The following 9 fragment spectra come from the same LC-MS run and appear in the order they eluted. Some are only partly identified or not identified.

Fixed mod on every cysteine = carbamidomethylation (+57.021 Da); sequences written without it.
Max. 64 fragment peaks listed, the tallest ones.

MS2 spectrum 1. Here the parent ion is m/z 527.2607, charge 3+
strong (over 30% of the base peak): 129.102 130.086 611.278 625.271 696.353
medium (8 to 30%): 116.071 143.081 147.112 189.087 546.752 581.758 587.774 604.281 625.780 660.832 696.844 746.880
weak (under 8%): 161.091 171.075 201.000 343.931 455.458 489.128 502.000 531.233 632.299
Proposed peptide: STALYAQAIYELAK with a calcium ion in place of two protons (+37.947 Da) (unlocalised), probability 0.40
Explained peaks: 696.353 = y12++; 130.086 = y1-NH3; 129.102 = y1-H2O; 660.832 = y11++; 147.112 = y1; 604.281 = y10++; 746.880 = y13++; 189.087 = b2; 161.091 = a2; 171.075 = b2-H2O

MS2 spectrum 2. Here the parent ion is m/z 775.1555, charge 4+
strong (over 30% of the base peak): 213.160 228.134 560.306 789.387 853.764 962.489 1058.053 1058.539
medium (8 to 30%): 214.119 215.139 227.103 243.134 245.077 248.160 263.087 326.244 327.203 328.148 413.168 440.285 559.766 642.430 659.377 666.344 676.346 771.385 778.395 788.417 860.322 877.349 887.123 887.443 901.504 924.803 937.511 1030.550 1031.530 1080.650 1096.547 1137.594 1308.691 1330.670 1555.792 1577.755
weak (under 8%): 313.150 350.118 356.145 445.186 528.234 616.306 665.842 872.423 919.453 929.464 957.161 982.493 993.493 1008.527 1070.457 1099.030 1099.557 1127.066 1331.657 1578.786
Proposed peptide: LVLNVGYSHPVEIVPEEGIEIEVPSQTK plus a sodium ion in place of a proton (+21.982 Da), site not determined, probability 0.40
Explained peaks: 213.160 = b2; 560.306 = y5; 1058.053 = y19++; 228.134 = int. LN; 853.764 = y23+++; 962.489 = y26+++; 659.377 = y6; 327.203 = int. VLN; 227.103 = int. PE; 1555.792 = y14; 901.504 = y8; 1030.550 = y9; 243.134 = int. IE; 788.417 = y7; 924.803 = y25+++; 440.285 = b4; 215.139 = int. IE-CO; 413.168 = int. PEEG; 214.119 = int. NV; 778.395 = y14++; 248.160 = y2; 666.344 = b12++ isotope; 326.244 = b3; 771.385 = y7-NH3; 1330.670 = b12; 356.145 = int. PEE; 313.150 = int. PSQ; 665.842 = b12++; 445.186 = int. GYSH

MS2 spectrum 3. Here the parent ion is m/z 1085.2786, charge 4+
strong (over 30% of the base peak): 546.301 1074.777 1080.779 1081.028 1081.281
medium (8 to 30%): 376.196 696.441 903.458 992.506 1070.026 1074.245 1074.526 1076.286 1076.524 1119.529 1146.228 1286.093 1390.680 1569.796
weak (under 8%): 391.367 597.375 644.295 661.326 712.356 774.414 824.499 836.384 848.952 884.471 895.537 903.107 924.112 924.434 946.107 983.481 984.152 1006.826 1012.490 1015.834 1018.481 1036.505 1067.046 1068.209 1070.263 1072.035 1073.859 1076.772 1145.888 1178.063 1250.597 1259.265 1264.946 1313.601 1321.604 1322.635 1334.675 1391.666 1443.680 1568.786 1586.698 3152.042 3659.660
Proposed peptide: VRELVVQAGNTGTQDKATDLQSIQDEISALTDEIDGISNR plus a calcium ion in place of two protons (+37.947 Da), site not determined, probability 0.40
Explained peaks: 1081.028 = prec-NH3++++; 1081.281 = prec-NH3++++ isotope; 546.301 = y5; 1080.779 = prec-H2O++++; 1119.529 = y10; 1146.228 = b32+++ isotope; 696.441 = b6; 1390.680 = y13; 903.458 = y8; 992.506 = b19++; 1569.796 = b15 isotope; 376.196 = y3; 1286.093 = y23++; 661.326 = y6; 1321.604 = y24++; 1264.946 = b35+++; 1334.675 = b25++; 1568.786 = b15; 924.112 = y25+++; 1145.888 = b32+++; 597.375 = b5; 1018.481 = y9; 1178.063 = y21++; 824.499 = b7; 983.481 = b27+++; 1073.859 = b30+++; 895.537 = b8; 774.414 = y7; 884.471 = b17++; 644.295 = y6-NH3; 1012.490 = b28+++; 848.952 = b16++

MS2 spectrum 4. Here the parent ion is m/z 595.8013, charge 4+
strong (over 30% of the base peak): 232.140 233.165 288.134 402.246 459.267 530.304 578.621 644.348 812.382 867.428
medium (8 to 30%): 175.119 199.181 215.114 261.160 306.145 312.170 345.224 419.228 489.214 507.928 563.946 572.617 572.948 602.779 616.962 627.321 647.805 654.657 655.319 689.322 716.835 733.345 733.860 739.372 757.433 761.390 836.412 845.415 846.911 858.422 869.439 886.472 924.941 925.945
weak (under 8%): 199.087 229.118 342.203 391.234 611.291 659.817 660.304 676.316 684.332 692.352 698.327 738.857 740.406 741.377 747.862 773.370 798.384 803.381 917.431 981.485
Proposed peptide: GTFIIDPDGVIQTVEINAGGIGR + a calcium ion in place of two protons (+37.947 Da) (site open), probability 0.90
Protein: Alkyl hydroperoxide reductase C (ahpC, P80239) | Position in protein: 121-143 | Species: Bacillus subtilis
Explained peaks: 459.267 = y5; 288.134 = b3-H2O; 530.304 = y6; 402.246 = y4; 233.165 = int. FI-CO; 644.348 = y7; 232.140 = y2; 867.428 = y17++; 345.224 = y3; 261.160 = int. FI; 869.439 = y9-NH3; 627.321 = y7-NH3; 858.422 = y17-H2O++; 306.145 = b3; 757.433 = y8; 886.472 = y9; 175.119 = y1; 419.228 = b4; 924.941 = y18++; 215.114 = y2-NH3; 391.234 = a4; 740.406 = y8-NH3; 981.485 = y19++; 342.203 = int. IID; 229.118 = int. ID

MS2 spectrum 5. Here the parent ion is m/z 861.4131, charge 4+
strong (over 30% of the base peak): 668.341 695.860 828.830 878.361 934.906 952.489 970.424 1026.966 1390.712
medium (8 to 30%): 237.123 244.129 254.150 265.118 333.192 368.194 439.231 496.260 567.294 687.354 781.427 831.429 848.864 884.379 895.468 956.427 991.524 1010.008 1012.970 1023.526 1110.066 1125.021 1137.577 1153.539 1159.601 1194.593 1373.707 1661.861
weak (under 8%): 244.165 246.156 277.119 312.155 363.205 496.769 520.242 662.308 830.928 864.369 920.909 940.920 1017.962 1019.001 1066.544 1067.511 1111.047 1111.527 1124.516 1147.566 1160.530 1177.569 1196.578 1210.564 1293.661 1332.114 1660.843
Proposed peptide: TAAFEVCEQLGEAPDVLAIPVGNAGNITAYWK and a calcium ion in place of two protons (+37.947 Da), position not fixed by the fragments, probability 0.90
Protein: Threonine synthase (thrC, P04990) | Position in protein: 164-195 | Species: Bacillus subtilis
Explained peaks: 952.489 = y8; 1390.712 = y13; 695.860 = y13++; 668.341 = y5; 1194.593 = y11; 496.260 = y3; 333.192 = y2; 1010.008 = y19-H2O++; 1023.526 = y9; 244.129 = b3; 895.468 = y7; 567.294 = y4; 781.427 = y6; 368.194 = int. PVGN; 254.150 = int. PVG; 439.231 = y7-H2O++; 1137.577 = y10; 1177.569 = y11-NH3; 1019.001 = y19++; 1293.661 = y12; 1147.566 = y22++; 520.242 = b5; 277.119 = int. FE

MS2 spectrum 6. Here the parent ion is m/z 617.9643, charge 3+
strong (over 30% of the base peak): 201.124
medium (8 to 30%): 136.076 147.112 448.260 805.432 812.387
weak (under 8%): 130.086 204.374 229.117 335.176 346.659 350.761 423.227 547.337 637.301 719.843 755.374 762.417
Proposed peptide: DINASITFYEEVLGMK, carrying a sodium ion in place of a proton (+21.982 Da) at an undetermined site, probability 0.40
Explained peaks: 201.124 = a2; 812.387 = y14++; 448.260 = y4; 147.112 = y1; 136.076 = imm(Y); 335.176 = y3; 719.843 = y12++; 229.117 = b2; 130.086 = y1-NH3; 755.374 = y13++; 547.337 = y5

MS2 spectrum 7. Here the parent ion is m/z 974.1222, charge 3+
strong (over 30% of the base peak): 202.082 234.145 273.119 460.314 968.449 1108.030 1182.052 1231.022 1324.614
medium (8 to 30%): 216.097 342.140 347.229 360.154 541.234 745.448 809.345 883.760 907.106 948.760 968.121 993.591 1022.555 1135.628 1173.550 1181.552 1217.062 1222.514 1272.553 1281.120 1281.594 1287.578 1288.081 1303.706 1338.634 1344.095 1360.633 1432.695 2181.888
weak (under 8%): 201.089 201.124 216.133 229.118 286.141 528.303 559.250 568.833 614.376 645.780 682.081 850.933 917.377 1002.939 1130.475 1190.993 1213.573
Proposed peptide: SNASQAFTWLENTETNITEGIDILSK plus a calcium ion in place of two protons (+37.947 Da), site not determined, probability 0.40
Explained peaks: 202.082 = b2; 234.145 = y2; 968.449 = prec-NH3+++; 460.314 = y4; 273.119 = b3; 1108.030 = y19++; 1324.614 = y23++; 347.229 = y3; 1217.062 = y21++; 745.448 = y7; 968.121 = prec-H2O+++; 1281.120 = y22++; 1181.552 = y20++; 342.140 = b4-H2O; 541.234 = b6-H2O; 360.154 = b4; 216.097 = int. SQ; 1303.706 = y12; 559.250 = b6; 229.118 = int. ID; 286.141 = int. GID; 216.133 = y2-H2O; 201.124 = int. LS

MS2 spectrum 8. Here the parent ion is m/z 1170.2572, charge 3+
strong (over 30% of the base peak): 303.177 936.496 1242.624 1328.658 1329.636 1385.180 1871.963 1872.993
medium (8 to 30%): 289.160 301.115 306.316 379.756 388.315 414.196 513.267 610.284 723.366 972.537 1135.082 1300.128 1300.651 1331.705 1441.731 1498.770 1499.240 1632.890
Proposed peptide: GGGEIVNLLGN[Deamidated]GSAYYAPAASLTEMVEAILKDQR, probability 0.90
Matched intensity: 79% | Backbone bonds with an ion: 14 of 33 | Protein: Malate dehydrogenase (mdh, P49814) | Position in protein: 217-250 | Species: Bacillus subtilis | Residues the ladder does not order: G1-E4, G12-A14, Y15-A17, P18-A20, S21-T23, E24-V26, E27-D32, Q33-R34
Explained peaks: 1328.658 = y25++; 1871.963 = y17; 303.177 = y2; 1385.180 = y26++; 1242.624 = y23++; 936.496 = y17++; 1498.770 = y28++; 723.366 = b8-NH3; 1135.082 = y20++; 1632.890 = y14; 610.284 = b7-NH3; 1300.128 = y24++; 972.537 = y8; 301.115 = b4; 1441.731 = y27++; 414.196 = b5; 513.267 = b6; 1331.705 = y11

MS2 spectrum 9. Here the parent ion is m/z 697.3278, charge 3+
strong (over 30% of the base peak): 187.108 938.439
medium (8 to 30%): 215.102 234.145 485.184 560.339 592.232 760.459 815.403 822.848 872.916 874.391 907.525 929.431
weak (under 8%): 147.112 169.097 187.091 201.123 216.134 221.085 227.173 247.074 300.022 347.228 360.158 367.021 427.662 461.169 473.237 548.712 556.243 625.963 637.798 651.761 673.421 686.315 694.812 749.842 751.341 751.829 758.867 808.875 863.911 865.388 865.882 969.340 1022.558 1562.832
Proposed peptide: DVMDLLEDVDFSINVISK and a calcium ion in place of two protons (+37.947 Da), position not fixed by the fragments, probability 0.90
Protein: Glucose-6-phosphate isomerase (pgi, P80860) | Position in protein: 127-144 | Species: Bacillus subtilis
Explained peaks: 187.108 = a2; 938.439 = y16++; 215.102 = b2; 872.916 = y15++; 234.145 = y2; 907.525 = y8; 815.403 = y14++; 760.459 = y7; 929.431 = y16-H2O++; 560.339 = y5; 247.074 = int. MD; 863.911 = y15-H2O++; 347.228 = y3; 461.169 = b4; 1022.558 = y9; 758.867 = y13++; 201.123 = int. SI; 637.798 = y11++; 216.134 = y2-H2O; 625.963 = y16+++; 360.158 = int. MDL; 147.112 = y1; 673.421 = y6; 969.340 = b8; 556.243 = b5-H2O; 227.173 = int. LL

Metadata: The study covers Escherichia coli and Bacillus subtilis subsp. subtilis 6051-HGW. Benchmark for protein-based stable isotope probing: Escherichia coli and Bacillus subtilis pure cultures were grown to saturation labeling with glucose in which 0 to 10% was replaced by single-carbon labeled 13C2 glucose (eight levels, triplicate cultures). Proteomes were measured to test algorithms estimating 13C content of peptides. Recorded for this sample: strain: ATCC 6051; material: cells; medium: Bacillus minimal medium with glucose; treatment: glucose-2-13C labeling; dose: 0% 13C2 glucose (natural abundance). Proteins were cut into peptides with trypsin. Acquisition: HCD on Q Exactive Plus.